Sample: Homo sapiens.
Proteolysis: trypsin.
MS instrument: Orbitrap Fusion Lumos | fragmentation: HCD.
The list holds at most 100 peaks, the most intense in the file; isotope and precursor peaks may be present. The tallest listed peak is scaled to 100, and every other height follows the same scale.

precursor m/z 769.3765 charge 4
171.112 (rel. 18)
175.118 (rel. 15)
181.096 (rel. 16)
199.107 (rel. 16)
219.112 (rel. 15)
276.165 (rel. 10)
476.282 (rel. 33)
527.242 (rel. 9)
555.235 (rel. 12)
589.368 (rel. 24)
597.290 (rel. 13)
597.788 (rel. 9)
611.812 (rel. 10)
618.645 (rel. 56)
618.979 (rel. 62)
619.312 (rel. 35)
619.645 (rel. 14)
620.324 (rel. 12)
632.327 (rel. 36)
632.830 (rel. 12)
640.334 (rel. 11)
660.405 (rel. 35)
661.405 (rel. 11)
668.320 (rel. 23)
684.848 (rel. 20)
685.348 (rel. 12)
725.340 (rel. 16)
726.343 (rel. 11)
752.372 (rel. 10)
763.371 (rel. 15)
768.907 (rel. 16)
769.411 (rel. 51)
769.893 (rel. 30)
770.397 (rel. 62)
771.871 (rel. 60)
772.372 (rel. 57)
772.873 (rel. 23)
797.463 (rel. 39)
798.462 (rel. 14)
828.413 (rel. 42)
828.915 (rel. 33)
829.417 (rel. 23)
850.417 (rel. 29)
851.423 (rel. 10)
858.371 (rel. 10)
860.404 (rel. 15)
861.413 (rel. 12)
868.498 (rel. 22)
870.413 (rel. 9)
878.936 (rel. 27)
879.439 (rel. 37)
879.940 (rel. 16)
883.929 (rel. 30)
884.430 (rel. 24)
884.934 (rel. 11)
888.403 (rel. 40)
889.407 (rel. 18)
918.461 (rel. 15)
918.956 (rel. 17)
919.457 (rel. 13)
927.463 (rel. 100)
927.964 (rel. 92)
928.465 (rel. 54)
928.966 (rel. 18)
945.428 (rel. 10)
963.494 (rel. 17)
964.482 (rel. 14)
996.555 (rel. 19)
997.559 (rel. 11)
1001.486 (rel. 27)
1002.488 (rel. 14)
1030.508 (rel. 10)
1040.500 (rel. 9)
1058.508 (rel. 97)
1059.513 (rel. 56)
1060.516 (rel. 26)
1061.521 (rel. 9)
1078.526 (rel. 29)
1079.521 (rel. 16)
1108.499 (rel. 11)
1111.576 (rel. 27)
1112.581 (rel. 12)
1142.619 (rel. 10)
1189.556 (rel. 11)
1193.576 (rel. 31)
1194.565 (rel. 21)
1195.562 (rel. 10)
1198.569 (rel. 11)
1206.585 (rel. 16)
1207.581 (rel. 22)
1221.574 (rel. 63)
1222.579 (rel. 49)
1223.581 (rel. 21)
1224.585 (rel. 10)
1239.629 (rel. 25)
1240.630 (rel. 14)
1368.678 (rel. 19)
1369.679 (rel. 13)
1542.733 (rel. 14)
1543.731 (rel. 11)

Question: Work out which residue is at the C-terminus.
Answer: Arginine [R].

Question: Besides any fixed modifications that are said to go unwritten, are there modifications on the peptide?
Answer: Yes. On the peptide: carbamidomethylation on C2 and propionamide on C15.

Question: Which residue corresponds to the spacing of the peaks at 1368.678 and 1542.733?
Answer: Between the peaks lies a gap of 174.055, matching cysteine (C) with propionamide, for which the residue mass is 174.046.

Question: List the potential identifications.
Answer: SC(+57.02)LGHLGYLGYPTLC(+71.04)EQDQAHAITVTR
Match confidence: 0.90
Close rivals: none close

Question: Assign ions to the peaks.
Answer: {"927.463": "y16++", "1058.508": "b10", "927.964": "y16++ 13C", "1221.574": "b11", "618.979": "y16+++ 13C", "771.871": "y13++", "772.372": "y13++ 13C", "618.645": "y16+++", "1059.513": "b10 13C", "928.465": "y16++ 13C2", "1222.579": "b11 13C", "828.413": "y14++", "888.403": "b8", "797.463": "y7", "879.439": "y15++ 13C", "660.405": "y6", "619.312": "y16+++ 13C2", "828.915": "y14++ 13C", "476.282": "y4", "1193.576": "a11", "878.936": "y15++", "1111.576": "y10", "1001.486": "b9", "1060.516": "b10 13C2", "589.368": "y5", "668.320": "b6", "829.417": "y14++ 13C2", "772.873": "y13++ 13C2", "868.498": "y8", "1223.581": "b11 13C2", "684.848": "y12++", "1368.678": "y12", "996.555": "y9", "171.112": "LG internal", "889.407": "b8 13C", "928.966": "y16++ 13C3", "918.956": "y16-H2O++ 13C", "725.340": "b7", "879.940": "y15++ 13C2", "199.107": "PT internal", "181.096": "PT-H2O internal", "860.404": "a8", "918.461": "y16-H2O++", "175.118": "y1", "1542.733": "y13", "798.462": "y7 13C", "1002.488": "b9 13C", "619.645": "y16+++ 13C3", "1369.679": "y12 13C", "919.457": "y16-H2O++ 13C2", "1112.581": "y10 13C", "861.413": "a8 13C", "685.348": "y12++ 13C", "555.235": "b5", "620.324": "y11++", "1543.731": "y13 13C", "726.343": "b7 13C", "661.405": "y6 13C", "997.559": "y9 13C", "276.165": "y2", "1224.585": "b11 13C3", "611.812": "y11-NH3++", "1030.508": "a10", "1040.500": "b10-H2O", "1061.521": "b10 13C3", "527.242": "a5"}

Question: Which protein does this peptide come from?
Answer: Mitochondrial Rho GTPase 2 (RHOT2, Q8IXI1), residues 375 to 401.

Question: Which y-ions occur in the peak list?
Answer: y1, y2, y4, y5, y6, y7, y8, y9, y10, y11, y12, y13, y14, y15 and y16.